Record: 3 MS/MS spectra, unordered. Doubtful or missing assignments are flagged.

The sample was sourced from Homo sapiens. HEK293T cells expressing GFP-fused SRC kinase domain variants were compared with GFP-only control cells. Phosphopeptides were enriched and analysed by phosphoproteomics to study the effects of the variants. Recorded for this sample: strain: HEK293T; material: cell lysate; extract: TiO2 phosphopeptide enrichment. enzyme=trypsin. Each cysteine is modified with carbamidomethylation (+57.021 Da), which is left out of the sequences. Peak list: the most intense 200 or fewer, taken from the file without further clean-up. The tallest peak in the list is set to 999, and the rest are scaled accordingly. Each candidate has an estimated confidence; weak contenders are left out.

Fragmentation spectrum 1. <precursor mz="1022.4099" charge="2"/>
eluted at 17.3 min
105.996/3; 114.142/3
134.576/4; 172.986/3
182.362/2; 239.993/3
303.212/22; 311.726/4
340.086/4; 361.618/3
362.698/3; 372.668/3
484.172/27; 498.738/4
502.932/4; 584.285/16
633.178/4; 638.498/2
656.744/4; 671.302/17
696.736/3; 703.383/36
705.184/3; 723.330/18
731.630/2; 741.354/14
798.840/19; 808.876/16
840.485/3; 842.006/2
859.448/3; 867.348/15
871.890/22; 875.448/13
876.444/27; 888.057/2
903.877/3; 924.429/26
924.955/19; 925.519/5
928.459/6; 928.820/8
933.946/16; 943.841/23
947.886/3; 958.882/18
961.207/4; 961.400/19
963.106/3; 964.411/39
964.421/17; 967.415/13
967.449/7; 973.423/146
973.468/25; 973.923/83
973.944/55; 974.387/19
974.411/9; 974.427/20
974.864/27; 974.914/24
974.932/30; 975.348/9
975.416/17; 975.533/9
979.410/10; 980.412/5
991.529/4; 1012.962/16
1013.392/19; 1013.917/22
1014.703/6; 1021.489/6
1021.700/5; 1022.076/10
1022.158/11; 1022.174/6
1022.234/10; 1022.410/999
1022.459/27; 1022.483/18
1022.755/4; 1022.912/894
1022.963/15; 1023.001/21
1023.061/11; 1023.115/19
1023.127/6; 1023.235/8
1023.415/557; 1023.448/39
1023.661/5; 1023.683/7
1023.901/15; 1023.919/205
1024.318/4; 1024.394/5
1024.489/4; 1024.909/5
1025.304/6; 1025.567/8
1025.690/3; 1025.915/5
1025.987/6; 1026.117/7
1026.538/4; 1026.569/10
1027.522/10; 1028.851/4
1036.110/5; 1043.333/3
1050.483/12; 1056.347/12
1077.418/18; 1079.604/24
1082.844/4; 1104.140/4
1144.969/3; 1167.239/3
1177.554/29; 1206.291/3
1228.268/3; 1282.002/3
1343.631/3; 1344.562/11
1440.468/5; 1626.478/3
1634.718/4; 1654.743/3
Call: no confident match

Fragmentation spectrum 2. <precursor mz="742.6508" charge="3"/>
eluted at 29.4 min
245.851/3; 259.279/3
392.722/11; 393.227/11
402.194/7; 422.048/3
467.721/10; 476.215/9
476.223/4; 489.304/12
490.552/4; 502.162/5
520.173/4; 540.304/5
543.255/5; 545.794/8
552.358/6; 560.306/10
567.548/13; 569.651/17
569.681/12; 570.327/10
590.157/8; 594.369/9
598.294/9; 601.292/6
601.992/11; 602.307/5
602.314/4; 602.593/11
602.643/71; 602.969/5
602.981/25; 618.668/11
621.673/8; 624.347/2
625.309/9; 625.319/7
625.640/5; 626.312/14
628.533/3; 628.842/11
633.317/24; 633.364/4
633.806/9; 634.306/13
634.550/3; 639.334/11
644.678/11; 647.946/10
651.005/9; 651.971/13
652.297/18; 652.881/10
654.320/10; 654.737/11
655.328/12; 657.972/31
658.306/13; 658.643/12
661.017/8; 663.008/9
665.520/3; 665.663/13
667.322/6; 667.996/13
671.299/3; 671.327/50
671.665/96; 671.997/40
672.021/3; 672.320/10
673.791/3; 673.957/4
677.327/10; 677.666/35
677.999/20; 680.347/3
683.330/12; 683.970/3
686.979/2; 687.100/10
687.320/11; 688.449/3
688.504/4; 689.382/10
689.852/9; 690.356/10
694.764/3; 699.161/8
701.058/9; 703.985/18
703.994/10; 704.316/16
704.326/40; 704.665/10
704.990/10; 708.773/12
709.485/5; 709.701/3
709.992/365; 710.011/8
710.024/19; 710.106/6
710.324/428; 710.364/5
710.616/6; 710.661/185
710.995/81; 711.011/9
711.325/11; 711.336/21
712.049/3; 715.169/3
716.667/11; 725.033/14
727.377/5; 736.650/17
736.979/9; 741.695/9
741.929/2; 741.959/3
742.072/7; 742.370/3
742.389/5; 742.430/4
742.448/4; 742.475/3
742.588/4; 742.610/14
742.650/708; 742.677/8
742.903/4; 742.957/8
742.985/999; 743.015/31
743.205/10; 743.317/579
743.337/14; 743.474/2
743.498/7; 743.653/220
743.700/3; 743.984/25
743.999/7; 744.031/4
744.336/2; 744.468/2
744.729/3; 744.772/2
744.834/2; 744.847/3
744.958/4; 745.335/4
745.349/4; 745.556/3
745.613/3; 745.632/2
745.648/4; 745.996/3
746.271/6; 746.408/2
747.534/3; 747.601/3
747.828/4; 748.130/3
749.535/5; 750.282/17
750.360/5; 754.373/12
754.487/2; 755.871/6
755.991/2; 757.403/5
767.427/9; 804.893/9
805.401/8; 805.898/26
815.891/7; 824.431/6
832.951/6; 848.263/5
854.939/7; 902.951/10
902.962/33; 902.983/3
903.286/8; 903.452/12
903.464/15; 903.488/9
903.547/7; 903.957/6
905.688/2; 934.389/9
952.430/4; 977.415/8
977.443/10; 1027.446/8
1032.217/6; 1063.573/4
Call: S(+79.97)SS(+79.97)PVTELASRS(+79.97)PIRQDR, 0.40 or SS(+79.97)S(+79.97)PVTELASRS(+79.97)PIRQDR, 0.20 or S(+79.97)S(+79.97)SPVTELASRS(+79.97)PIRQDR, 0.10 or S(+79.97)SS(+79.97)PVTELAS(+79.97)RSPIRQDR, 0.05
These differ only in where the modification sits.
Marked peaks for the leading candidate:
precursor+++	742.650
precursor-H3PO4+++	709.992
y15++	902.962
y16+++	657.972
y10++	633.317
precursor-H2O+++	736.650
b7-H3PO4	750.282
y16+++ iso1	658.306
y12++	754.373
y16+++ iso2	658.643
y6++	392.722
y6++ iso1	393.227
y11++ iso1	690.356
y16-H2O++	977.443
b9-H3PO4	934.389
y13++	804.893
y7++	476.215
precursor-H2O+++ iso1	736.979
y6-NH3	767.427
y11++	689.852
b17-H3PO4++	977.415
y13++ iso1	805.401
y15+++	602.307
b7	848.263
internal-PVTEL	540.304
b5-H3PO4	520.173

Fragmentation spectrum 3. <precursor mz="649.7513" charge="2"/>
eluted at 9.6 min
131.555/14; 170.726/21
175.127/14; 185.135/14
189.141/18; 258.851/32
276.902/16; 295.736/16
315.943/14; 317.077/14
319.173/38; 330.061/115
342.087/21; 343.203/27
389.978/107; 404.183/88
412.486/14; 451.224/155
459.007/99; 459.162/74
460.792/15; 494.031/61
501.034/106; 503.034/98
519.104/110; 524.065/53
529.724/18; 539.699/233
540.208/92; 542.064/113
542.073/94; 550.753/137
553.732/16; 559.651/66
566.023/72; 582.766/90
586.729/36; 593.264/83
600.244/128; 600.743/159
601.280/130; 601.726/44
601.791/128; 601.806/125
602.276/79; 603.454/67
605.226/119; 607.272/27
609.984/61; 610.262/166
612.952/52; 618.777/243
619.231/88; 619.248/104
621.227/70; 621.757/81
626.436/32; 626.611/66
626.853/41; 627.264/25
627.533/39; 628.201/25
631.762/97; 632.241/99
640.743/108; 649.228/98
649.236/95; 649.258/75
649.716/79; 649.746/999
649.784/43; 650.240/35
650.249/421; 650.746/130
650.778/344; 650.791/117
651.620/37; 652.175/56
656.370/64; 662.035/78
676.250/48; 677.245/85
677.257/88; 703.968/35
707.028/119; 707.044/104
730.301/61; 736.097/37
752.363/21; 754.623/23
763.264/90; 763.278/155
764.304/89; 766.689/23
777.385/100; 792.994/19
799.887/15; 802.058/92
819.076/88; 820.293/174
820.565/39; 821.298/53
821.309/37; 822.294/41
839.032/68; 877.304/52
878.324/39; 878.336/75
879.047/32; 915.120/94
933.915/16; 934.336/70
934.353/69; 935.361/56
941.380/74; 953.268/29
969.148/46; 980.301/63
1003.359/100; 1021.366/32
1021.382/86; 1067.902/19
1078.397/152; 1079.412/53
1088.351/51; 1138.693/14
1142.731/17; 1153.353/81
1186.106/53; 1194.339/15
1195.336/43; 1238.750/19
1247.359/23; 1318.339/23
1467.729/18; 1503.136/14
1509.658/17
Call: GYGSGGGSGGY(+79.97)GSR, 0.90
Molecular formula: C49H72N17O23P
Explained intensity: 17%
Marked peaks:
y12++	539.699
y8	820.293
precursor-H3PO4++	600.743
y7	763.278
y12	1078.397
b8-H2O	605.226
precursor-H2O++	640.743
y11-H2O	1003.359
y5	619.231
y10-NH3++	459.162
y13++	621.227
y10	934.336
b11	980.301
y8 iso1	821.298
y9	877.304
y6	676.250
y8 iso2	822.294
y3	319.173
y11	1021.366